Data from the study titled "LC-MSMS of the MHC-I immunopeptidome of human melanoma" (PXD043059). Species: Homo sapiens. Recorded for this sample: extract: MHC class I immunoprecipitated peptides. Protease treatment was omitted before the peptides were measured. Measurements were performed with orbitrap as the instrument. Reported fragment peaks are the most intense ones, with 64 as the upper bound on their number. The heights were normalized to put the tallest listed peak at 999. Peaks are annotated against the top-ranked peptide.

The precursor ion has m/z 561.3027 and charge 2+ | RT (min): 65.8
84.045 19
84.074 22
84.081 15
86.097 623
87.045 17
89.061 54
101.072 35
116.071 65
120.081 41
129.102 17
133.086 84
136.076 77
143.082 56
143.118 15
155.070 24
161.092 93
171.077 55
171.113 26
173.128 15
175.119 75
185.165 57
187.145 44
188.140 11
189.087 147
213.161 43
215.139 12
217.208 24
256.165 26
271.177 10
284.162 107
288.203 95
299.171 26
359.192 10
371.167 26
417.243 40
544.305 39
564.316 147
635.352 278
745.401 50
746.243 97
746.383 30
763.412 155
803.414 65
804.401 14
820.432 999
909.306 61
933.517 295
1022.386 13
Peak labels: y1 = 175.12 | y2 = 288.20 | y3 = 417.24 | y4 = 564.32 | y5 = 635.35 | y6 = 763.41 | y7 = 820.43 | y8 = 933.52 | b2 = 189.09 | b4 = 359.19 | y2-NH3 = 271.18 | y6-H2O = 745.40 | y6-NH3 = 746.38 | b2-H2O = 171.08 | b3-H2O = 284.16 | a2 = 161.09 | int. IG-CO = 143.12 | int. IG = 171.11 | int. TI-CO = 187.15 | int. TI = 215.14 | int. IGQ = 299.17 | E-H2O immonium = 84.05 | L/I immonium = 86.10 | Q immonium = 101.07 | F immonium = 120.08
Peptide matches:
* STIGQAFELR [99%]
Mods: none
Formula: C49H80N14O16
Monoisotopic mass: 1120.5877 Da
Precursor error: +2.8 ppm
Explained intensity: 79%
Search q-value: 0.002
Observed mass: 1120.591 Da
Residues the ladder does not order: S1-T2